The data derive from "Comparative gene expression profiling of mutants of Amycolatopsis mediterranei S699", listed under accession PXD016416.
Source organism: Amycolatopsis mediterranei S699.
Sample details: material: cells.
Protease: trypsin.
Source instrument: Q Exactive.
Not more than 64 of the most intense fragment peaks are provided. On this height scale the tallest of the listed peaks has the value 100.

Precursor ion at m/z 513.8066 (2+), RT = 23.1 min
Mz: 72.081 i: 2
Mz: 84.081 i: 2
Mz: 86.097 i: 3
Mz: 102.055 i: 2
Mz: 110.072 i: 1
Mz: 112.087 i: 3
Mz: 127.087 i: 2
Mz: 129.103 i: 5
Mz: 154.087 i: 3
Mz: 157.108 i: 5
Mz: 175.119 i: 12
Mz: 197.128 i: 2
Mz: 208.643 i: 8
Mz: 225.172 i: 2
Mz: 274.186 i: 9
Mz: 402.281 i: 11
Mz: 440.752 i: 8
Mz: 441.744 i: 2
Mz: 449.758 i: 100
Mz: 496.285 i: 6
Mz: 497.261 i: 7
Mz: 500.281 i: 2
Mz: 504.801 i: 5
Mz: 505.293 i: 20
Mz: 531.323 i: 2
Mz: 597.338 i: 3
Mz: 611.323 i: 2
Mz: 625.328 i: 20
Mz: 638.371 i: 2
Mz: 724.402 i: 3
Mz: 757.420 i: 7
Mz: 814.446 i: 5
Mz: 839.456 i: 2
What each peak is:
72.081 imm. V
84.081 imm. K-17
86.097 imm. L/I
102.055 imm. E
112.087 imm. R-17
129.103 y1-18
402.281 y3
440.752 b7^2
496.285 b4
504.801 p-18^2
505.293 p-17^2
531.323 y4
597.338 a5
625.328 b5
724.402 b6
757.420 y6
Proposed peptides:
  RLPEEVRK 0.99
Mods: none
Elemental formula: C44H79N15O13
Precursor mass error: +0.5 ppm
Backbone bonds with an ion: 5 of 7
From protein: Cytochrome P450 (RAM_03255, A0A9R0NR85)
Residues: 195-202
Species: Amycolatopsis mediterranei